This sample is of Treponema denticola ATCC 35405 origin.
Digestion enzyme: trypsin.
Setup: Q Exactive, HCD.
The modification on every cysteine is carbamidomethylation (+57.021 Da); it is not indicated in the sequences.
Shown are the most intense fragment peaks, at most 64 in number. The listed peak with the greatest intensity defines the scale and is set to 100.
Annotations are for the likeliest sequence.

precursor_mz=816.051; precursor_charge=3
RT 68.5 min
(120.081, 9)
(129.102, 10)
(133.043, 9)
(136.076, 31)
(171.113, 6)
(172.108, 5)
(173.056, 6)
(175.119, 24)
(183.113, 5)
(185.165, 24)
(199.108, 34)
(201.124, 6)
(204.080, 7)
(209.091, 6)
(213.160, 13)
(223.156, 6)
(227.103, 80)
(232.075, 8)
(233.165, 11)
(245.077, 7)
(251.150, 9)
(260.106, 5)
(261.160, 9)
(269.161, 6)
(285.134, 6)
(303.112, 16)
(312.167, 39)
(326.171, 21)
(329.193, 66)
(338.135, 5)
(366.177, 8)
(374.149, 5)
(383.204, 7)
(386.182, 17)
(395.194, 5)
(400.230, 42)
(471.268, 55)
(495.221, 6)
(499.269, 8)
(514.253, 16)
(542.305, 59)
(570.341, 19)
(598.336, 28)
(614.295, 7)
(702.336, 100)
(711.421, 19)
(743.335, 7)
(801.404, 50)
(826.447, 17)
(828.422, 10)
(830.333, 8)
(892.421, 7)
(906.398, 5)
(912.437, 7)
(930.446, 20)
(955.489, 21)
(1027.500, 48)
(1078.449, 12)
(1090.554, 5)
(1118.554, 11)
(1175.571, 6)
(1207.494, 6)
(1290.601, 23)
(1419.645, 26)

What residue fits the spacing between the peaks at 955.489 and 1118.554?
For a gap of 163.065, the match is tyrosine (Y), with residue mass 163.063.

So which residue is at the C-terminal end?
That is arginine (R).

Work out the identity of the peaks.
120.081 = imm. F, 133.043 = imm. C(cam), 136.076 = imm. Y, 173.056 = internal GD, 175.119 = y1, 183.113 = internal VT-H2O, 185.165 = a2, 199.108 = internal EP-CO, 201.124 = internal VT, 204.080 = internal CA-CO, 209.091 = internal EP-H2O, 213.160 = b2, 223.156 = internal HI-CO, 227.103 = internal EP, 232.075 = internal CA, 245.077 = internal DE, 251.150 = internal HI, 260.106 = internal VC, 285.134 = internal FH, 303.112 = internal CAA, 312.167 = y3-NH3, 326.171 = internal PEV, 329.193 = y3, 366.177 = internal HID, 374.149 = internal CAAA, 383.204 = y4-NH3, 386.182 = internal TFH, 400.230 = y4, 471.268 = y5, 495.221 = internal HIDE, 499.269 = internal TFHI, 514.253 = y10²⁺, 542.305 = y6, 570.341 = a5, 598.336 = b5, 702.336 = y7, 711.421 = b6, 801.404 = y8, 826.447 = b7, 912.437 = y9-H2O, 930.446 = y9, 955.489 = b8, 1027.500 = y10, 1090.554 = a9, 1118.554 = b9, 1175.571 = b10, 1290.601 = b11, 1419.645 = b12

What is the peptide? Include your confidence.
IVTFHIDEYGDEPEVCAAAPGR
Confidence: very high

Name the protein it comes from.
Galactokinase, putative (TDE_2298, Q73KC0), residues 4 to 25.

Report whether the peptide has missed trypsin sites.
No missed sites.

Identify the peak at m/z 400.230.
m/z 400.230 represents y4, namely the last 4 residues (APGR), charge 1+.